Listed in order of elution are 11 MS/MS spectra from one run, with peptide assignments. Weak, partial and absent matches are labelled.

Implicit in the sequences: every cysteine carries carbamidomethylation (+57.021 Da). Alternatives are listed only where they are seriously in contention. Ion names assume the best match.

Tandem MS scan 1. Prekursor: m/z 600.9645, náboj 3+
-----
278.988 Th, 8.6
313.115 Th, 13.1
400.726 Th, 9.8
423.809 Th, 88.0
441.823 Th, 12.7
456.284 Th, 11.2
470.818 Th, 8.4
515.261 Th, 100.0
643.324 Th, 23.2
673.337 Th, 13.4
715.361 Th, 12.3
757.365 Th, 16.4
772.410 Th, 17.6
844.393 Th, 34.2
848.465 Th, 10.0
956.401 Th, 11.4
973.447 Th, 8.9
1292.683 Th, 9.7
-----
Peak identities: 515.261 = y4, 643.324 = y5, 757.365 = y6, 844.393 = y7, 973.447 = y8, 456.284 = b4, 715.361 = b7, 956.401 = y8-NH3
Peptide call: IDKVN[+0.9840]GSIESNQPNER (0.90)
Explained intensity: 53%
Bonds covered: 7 of 15

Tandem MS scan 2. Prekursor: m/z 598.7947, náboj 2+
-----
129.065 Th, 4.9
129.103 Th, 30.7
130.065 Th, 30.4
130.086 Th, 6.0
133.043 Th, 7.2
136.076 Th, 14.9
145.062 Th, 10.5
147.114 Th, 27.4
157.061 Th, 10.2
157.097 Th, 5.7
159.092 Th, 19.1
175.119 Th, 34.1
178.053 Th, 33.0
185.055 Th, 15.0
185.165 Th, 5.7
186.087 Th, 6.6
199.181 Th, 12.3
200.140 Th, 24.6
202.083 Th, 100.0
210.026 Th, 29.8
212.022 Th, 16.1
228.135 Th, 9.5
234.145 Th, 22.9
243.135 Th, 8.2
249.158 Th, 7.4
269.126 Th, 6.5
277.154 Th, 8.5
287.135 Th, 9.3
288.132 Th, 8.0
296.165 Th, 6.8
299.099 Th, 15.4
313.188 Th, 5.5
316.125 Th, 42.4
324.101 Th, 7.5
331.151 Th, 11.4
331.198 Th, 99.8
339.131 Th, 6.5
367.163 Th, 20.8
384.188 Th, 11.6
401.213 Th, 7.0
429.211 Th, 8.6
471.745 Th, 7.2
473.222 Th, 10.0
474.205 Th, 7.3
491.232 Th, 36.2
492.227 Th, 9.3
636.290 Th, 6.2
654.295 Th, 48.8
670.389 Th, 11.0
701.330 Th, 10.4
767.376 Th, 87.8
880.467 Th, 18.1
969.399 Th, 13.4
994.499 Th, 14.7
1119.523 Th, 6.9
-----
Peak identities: 147.114 = y1, 234.145 = y2, 331.198 = y3, 491.232 = y4, 654.295 = y5, 767.376 = y6, 384.188 = y6++, 880.467 = y7, 994.499 = y8, 202.083 = b2, 316.125 = b3, 429.211 = b4, 129.103 = y1-H2O, 130.086 = y1-NH3, 313.188 = y3-H2O, 473.222 = y4-H2O, 474.205 = y4-NH3, 636.290 = y5-H2O, 185.055 = b2-NH3, 299.099 = b3-NH3, 288.132 = a3, 401.213 = a4, 200.140 = NI-CO internal, 228.135 = NI internal, 249.158 = IY-CO internal, 277.154 = IY internal, 324.101 = YC internal, 133.043 = C(cam) immonium, 136.076 = Y immonium
Peptide call: SNNIIYCPSK picked at isotope +1 (0.99)
Explained intensity: 67%
Bonds covered: 8 of 9

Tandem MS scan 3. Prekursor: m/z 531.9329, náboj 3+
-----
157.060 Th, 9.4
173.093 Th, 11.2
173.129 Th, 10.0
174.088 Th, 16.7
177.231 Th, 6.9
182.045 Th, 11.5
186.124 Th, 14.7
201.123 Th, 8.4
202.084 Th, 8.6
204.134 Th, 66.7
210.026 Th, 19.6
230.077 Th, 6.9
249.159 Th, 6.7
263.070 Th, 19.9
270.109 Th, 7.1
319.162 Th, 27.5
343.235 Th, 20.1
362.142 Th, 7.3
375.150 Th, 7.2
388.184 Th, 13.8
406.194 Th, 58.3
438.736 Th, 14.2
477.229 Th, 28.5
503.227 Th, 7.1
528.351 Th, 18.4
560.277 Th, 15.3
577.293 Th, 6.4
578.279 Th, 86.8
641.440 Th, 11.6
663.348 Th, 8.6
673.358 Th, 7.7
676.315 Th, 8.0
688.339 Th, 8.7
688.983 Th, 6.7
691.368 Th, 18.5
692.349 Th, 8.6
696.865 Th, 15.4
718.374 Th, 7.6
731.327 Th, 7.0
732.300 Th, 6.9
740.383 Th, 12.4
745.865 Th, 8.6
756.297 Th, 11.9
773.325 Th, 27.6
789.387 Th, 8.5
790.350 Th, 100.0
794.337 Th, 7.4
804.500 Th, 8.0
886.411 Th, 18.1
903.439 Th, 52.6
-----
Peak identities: 204.134 = y2, 319.162 = y3, 406.194 = y4, 477.229 = y5, 578.279 = y6, 691.368 = y7, 696.865 = y13++, 740.383 = y14++, 202.084 = b2, 790.350 = b7, 903.439 = b8, 186.124 = y2-H2O, 388.184 = y4-H2O, 560.277 = y6-H2O, 673.358 = y7-H2O, 688.339 = y13-NH3++, 503.227 = b4-H2O, 773.325 = b7-NH3, 886.411 = b8-NH3, 174.088 = a2, 173.093 = TA internal, 270.109 = PGD internal, 375.150 = TASN[+0.9840] internal
Peptide call: NSYRPGDIITASN[+0.9840]GK (0.99)
Explained intensity: 70%
Bonds covered: 9 of 14

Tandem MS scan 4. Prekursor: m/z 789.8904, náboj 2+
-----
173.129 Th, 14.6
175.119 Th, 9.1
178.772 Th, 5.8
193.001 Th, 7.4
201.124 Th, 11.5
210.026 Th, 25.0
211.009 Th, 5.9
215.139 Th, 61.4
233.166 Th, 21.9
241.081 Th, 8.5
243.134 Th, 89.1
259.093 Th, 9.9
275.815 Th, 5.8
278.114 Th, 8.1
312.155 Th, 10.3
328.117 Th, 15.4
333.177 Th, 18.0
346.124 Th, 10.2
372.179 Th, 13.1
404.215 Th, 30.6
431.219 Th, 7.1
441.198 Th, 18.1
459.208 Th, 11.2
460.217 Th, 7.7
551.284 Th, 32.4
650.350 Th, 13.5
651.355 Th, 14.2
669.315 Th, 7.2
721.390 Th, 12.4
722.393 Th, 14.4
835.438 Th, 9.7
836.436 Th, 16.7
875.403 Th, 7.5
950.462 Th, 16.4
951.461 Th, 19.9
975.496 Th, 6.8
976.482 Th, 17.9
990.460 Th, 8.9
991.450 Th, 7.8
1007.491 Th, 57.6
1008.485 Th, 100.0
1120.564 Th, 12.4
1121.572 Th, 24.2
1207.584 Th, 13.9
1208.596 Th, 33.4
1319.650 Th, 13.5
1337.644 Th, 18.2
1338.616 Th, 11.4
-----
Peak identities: 333.177 = y3, 404.215 = y4, 551.284 = y5, 650.350 = y6, 721.390 = y7, 835.438 = y8, 950.462 = y9, 1007.491 = y10, 1120.564 = y11, 1207.584 = y12, 243.134 = b2, 372.179 = b3, 459.208 = b4, 990.460 = y10-NH3, 441.198 = b4-H2O, 215.139 = a2, 173.129 = SL-CO internal, 201.124 = SL internal, 241.081 = EE-H2O internal, 259.093 = EE internal, 328.117 = EES-H2O internal, 346.124 = EES internal
Peptide call: IEESLGN[+0.9840]NAVFAGEK (0.75); or IEESLGNN[+0.9840]AVFAGEK (0.25)

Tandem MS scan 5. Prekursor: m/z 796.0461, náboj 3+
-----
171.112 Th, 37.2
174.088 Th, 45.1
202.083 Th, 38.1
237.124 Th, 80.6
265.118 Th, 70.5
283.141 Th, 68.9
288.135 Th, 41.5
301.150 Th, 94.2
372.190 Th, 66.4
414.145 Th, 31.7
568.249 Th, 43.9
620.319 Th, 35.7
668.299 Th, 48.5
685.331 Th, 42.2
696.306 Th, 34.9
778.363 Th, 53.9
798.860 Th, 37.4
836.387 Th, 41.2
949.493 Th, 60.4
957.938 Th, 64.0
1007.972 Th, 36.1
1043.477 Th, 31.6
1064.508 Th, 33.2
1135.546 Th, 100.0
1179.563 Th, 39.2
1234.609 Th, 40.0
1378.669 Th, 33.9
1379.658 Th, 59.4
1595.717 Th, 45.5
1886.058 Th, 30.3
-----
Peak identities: 620.319 = y5, 836.387 = y7, 1064.508 = y9, 1135.546 = y10, 1234.609 = y11, 1378.669 = y13, 1595.717 = y15, 957.938 = y18++, 202.083 = b2, 301.150 = b3, 372.190 = b4, 283.141 = b3-H2O, 174.088 = a2, 171.112 = VA internal
Peptide call: NSVAVGYVGCGSVADLSEADMKR picked at isotope +1 (0.99)
Explained intensity: 50%
Bonds covered: 11 of 22

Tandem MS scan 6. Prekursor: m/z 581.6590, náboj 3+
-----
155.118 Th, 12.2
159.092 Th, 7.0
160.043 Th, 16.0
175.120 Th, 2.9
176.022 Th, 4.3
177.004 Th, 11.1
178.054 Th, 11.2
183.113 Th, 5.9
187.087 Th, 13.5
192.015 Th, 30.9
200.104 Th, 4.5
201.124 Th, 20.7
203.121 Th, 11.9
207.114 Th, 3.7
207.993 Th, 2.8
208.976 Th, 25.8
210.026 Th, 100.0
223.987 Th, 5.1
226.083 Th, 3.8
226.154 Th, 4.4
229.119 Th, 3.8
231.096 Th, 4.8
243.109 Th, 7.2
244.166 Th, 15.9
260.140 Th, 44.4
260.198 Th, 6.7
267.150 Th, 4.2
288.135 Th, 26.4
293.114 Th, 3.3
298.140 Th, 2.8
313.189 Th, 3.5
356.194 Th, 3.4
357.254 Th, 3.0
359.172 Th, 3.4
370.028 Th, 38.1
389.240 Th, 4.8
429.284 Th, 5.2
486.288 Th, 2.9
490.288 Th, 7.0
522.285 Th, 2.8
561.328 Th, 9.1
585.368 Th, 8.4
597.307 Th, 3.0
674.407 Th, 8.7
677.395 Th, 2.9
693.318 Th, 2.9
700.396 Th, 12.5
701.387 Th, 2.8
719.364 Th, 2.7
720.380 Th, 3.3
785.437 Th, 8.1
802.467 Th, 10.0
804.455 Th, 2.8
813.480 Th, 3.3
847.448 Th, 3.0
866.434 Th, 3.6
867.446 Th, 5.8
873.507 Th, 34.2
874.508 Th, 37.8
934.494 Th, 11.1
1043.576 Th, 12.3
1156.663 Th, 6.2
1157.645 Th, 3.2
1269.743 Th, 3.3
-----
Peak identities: 429.284 = y4, 585.368 = y6, 700.396 = y7, 813.480 = y8, 1043.576 = y10, 522.285 = y10++, 1156.663 = y11, 1269.743 = y12, 203.121 = a2
Peptide call: VMNQLLTEIDGVGPKK picked at isotope +1 (0.70); or VMNQLLTEIDGVGKPK picked at isotope +1 (0.10)

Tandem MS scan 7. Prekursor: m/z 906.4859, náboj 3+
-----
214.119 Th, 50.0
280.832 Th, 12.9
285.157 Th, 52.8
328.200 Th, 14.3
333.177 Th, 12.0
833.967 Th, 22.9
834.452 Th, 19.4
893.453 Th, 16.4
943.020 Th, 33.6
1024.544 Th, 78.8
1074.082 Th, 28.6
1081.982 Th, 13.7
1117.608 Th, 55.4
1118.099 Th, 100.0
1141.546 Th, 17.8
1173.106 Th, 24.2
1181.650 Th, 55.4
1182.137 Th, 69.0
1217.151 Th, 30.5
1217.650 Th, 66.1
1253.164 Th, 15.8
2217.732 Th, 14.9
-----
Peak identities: 833.967 = y17++, 943.020 = y19++, 1024.544 = y20++, 1074.082 = y21++, 1117.608 = y22++, 1217.151 = y24++, 214.119 = b3, 285.157 = b4, 1173.106 = y23-NH3++, 1217.650 = y24++ isotope
Peptide call: AAAAAQSVYAFSARPLAGGEPVSLGSLR (0.90)
Explained intensity: 55%
Bonds covered: 7 of 27

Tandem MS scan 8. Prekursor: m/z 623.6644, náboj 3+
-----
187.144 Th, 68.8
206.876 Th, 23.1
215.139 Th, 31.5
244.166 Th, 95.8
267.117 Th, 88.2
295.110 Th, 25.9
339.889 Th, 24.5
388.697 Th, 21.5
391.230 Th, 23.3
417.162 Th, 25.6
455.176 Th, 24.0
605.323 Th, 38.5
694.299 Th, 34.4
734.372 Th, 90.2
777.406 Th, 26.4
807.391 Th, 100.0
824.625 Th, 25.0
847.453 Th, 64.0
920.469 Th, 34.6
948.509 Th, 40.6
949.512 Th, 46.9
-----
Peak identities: 244.166 = y2, 391.230 = y3, 605.323 = y5, 734.372 = y6, 847.453 = y7, 948.509 = y8, 694.299 = b6, 807.391 = b7, 920.469 = b8, 187.144 = IT-CO internal, 215.139 = IT internal, 949.512 = y8 isotope
Peptide call: YSDKEALITLEVDFPK picked at isotope +1 (0.99)
Explained intensity: 70%
Bonds covered: 8 of 15

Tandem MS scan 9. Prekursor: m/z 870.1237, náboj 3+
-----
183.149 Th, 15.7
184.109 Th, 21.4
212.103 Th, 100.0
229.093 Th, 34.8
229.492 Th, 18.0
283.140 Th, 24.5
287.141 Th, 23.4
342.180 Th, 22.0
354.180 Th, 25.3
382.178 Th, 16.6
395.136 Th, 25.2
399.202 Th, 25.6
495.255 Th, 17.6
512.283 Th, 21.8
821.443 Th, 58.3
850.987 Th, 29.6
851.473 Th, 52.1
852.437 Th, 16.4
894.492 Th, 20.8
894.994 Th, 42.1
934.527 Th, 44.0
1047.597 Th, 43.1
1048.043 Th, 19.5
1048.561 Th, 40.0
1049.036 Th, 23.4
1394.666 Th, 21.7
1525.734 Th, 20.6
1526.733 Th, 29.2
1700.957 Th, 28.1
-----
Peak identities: 821.443 = y8, 934.527 = y9, 1047.597 = y10, 1700.957 = y16, 850.987 = y16++, 894.492 = y17++, 1048.043 = y19++, 399.202 = b4, 512.283 = b5, 382.178 = b4-NH3, 495.255 = b5-NH3, 342.180 = INN internal, 894.994 = y17++ isotope
Peptide call: GINNICFSPIDTNLLLSSGKDVTK picked at isotope +2 (0.90)
Explained intensity: 44%
Bonds covered: 7 of 23

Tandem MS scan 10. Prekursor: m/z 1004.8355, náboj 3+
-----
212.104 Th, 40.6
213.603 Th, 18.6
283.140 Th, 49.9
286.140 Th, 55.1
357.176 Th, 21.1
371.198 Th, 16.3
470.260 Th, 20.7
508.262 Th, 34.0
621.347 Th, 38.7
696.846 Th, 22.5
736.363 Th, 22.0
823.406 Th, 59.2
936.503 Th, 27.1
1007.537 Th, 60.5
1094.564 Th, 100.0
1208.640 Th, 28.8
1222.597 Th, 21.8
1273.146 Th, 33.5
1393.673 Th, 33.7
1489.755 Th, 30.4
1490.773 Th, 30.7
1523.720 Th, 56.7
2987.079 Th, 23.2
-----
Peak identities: 371.198 = y3, 508.262 = y4, 621.347 = y5, 736.363 = y6, 823.406 = y7, 936.503 = y8, 1007.537 = y9, 1094.564 = y10, 1489.755 = y14, 286.140 = b3, 357.176 = b4, 470.260 = b5, 696.846 = b14++, 1523.720 = b15, 283.140 = y2-NH3, 212.104 = PN internal
Peptide call: VADALTNAVAHVDDMPNALSALSDLHAH[+15.9949]K (0.30); or VADALTNAVAHVDDMPNALSALSDLH[+15.9949]AHK (0.10)

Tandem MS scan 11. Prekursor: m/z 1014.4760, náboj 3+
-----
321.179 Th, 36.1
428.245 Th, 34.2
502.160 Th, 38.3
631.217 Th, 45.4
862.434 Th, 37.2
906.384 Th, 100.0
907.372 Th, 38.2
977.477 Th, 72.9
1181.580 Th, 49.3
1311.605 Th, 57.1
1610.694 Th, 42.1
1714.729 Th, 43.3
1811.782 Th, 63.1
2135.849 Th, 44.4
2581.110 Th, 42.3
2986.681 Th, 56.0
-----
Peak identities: 321.179 = y3, 1181.580 = y11, 1714.729 = y15, 1811.782 = y16
Peptide call: LMSIELDSLNIPDCEEGFDAEVELSSK picked at isotope +1 (0.60)

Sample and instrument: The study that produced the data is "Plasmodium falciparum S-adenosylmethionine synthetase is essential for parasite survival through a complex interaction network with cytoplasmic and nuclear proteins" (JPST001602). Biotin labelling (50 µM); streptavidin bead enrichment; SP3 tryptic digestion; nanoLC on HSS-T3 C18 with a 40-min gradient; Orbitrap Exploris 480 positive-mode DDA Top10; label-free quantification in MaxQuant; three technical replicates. The sample: organism: Plasmodium falciparum; strain: NF54; extract: streptavidin pull-down of biotinylated proteins; method: nanoLC-MS/MS Orbitrap Exploris 480 DDA positive mode. The peptides result from digestion with trypsin. Which fragmentation method? HCD.